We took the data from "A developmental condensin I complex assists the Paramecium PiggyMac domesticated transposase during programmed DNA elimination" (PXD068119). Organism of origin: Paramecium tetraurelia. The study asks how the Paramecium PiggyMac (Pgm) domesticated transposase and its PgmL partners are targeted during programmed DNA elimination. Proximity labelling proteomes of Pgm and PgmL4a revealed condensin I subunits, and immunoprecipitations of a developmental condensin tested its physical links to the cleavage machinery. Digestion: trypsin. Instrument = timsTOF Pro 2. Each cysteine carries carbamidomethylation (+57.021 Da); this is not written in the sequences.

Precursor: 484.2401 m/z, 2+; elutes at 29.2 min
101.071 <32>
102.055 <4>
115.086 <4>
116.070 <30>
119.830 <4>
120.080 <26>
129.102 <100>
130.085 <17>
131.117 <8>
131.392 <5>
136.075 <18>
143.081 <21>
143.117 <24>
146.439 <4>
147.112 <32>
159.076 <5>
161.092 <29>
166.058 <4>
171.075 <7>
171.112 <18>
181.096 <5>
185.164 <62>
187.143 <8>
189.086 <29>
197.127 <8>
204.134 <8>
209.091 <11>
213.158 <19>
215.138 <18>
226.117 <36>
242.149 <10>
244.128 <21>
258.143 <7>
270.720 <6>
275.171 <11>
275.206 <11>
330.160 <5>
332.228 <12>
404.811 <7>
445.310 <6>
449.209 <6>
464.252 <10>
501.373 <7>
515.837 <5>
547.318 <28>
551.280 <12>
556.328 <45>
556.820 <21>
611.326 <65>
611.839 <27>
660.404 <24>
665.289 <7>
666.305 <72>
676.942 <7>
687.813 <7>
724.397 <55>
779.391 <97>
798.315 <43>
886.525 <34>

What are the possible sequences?
STLDEFQK
P(correct): 98%
Other contenders: n/a

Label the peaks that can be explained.
immonium Q: 101.071
immonium E: 102.055
immonium F: 120.080
y1-H2O: 129.102
y1-NH3: 130.085
y1: 147.112
a2: 161.092
b2-H2O: 171.075
b2: 189.086
y2-NH3: 258.143
y2: 275.171
y4: 551.280
y5: 666.305
y6: 779.391

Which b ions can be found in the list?
b2.

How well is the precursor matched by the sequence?
m/z (calc) = 484.2402; error = -0.2 ppm.

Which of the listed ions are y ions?
y1, y2, y4, y5 and y6.

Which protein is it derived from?
Uncharacterized protein (GSPATT00030292001, A0BM89), residues 62 to 69 (other genes whose proteins hold it: 1).